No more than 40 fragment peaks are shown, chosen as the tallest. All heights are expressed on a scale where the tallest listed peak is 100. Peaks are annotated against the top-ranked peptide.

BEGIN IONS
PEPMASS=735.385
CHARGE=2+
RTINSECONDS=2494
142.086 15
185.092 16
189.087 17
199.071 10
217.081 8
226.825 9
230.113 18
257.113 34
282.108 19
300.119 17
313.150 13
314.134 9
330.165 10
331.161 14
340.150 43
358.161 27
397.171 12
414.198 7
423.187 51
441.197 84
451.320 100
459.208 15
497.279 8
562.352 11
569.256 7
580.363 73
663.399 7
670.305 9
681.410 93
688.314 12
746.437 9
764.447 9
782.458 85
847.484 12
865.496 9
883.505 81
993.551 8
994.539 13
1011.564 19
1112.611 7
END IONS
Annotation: 451.320 -> y1, 681.410 -> y3, 782.458 -> y4, 441.197 -> b4-H2O, 883.505 -> y5, 580.363 -> y2, 340.150 -> b3-H2O, 257.113 -> b2, 358.161 -> b3, 1011.564 -> y6, 230.113 -> internal TQ, 189.087 -> internal DT-CO, 459.208 -> b4, 142.086 -> b1, 331.161 -> internal TTQ, 313.150 -> internal TTQ-H2O, 994.539 -> y6-NH3, 688.314 -> b6, 562.352 -> y2-H2O, 330.165 -> a3, 199.071 -> internal DT-H2O, 670.305 -> b6-H2O, 865.496 -> y5-H2O, 764.447 -> y4-H2O, 497.279 -> y6-H2O++, 993.551 -> y6-H2O, 217.081 -> internal DT, 569.256 -> b5-H2O, 663.399 -> y3-H2O, 1112.611 -> y7
What it could be:
- (ac)-VDTTQTTTEK(tmtpro) [confident, 99%]
Formula: C55[13C]7H105N13[15N]2O25 | Calculated monoisotopic mass: 1468.7582 Da | Explained intensity: 84% | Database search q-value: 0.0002 | Observed mass: 1468.755 Da | Residues the ladder does not order: none

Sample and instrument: The proteins were cleaved with trypsin. Tandem mass spectra were obtained on Orbitrap Fusion Lumos.